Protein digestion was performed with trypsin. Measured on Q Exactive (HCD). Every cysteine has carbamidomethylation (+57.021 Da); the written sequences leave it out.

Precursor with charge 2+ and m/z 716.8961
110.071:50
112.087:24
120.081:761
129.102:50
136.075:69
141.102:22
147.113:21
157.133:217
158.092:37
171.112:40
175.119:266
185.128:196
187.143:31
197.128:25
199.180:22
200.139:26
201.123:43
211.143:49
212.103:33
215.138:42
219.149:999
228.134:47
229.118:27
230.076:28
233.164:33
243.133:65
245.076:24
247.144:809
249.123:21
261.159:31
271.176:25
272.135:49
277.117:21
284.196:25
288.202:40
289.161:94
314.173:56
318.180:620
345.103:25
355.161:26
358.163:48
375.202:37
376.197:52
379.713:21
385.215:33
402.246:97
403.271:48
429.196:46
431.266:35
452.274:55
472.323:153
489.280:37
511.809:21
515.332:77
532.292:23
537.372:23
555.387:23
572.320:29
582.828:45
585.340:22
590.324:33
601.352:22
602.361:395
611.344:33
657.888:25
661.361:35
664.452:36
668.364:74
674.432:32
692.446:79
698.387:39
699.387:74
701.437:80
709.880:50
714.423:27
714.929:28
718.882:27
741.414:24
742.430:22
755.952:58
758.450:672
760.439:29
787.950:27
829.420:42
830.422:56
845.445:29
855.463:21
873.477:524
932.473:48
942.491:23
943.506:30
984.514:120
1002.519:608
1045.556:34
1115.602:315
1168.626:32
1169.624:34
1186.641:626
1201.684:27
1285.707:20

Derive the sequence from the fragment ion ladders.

Precursor at m/z 716.8961 and 2+, hence neutral mass 1431.778 Da.

y fragments, read from the C-terminus, starting with one water and one proton (19.018):
y1 175.119: +156.101 = R
y2 289.161: +114.042 = N
y3 402.246: +113.085 = L/I
y4 515.332: +113.086 = L/I
y5 602.361: +87.029 = S
y? 758.450: +156.089 = possibly R, or G + V (order not shown)
y? 873.477: +115.027 = D
y? 1002.519: +129.042 = E
y? 1115.602: +113.083 = L/I
y? 1186.641: +71.039 = A
y? 1285.707: +99.066 = V
Delta (MH+ - last y): 147.08 = F

Series: b; read from: N-terminus; start: a proton (1.007):
b2 247.144: +246.137 = possibly F + V (order not shown)
b3 318.180: +71.036 = A
b4 431.266: +113.086 = L/I

These steps get as far as FVALED[156.089]SLLNR, leaving the gaps open. Mass does not tell L from I, so L stands for either.

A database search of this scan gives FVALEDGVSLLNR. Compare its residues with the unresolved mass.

156.089: GV, 156.090 by calculation
Peptide mass: 1431.772 Da (calculated).

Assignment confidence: high, 99%
Assignments: imm(R-NH3) at 112.087 | imm(F) at 120.081 | int. AL-CO at 157.133 | y1-NH3 at 158.092 | int. VA at 171.112 | y1 at 175.119 | int. AL at 185.128 | int. LN-CO at 200.139 | int. SL at 201.123 | int. LE-CO at 215.138 | a2 at 219.149 | int. LN at 228.134 | int. LE at 243.133 | int. ED at 245.076 | b2 at 247.144 | y2-NH3 at 272.135 | int. VAL at 284.196 | y2 at 289.161 | int. ALE at 314.173 | b3 at 318.180 | int. LED at 358.163 | y3-NH3 at 385.215 | y3 at 402.246 | a4 at 403.271 | int. ALED at 429.196 | b4 at 431.266 | y4 at 515.332 | y5-NH3 at 585.340 | y5 at 602.361 | y7 at 758.450 | y8-H2O at 855.463 | y8 at 873.477 | y9-H2O at 984.514 | y9 at 1002.519 | y10 at 1115.602 | y11-H2O at 1168.626 | y11-NH3 at 1169.624 | y11 at 1186.641 | y12 at 1285.707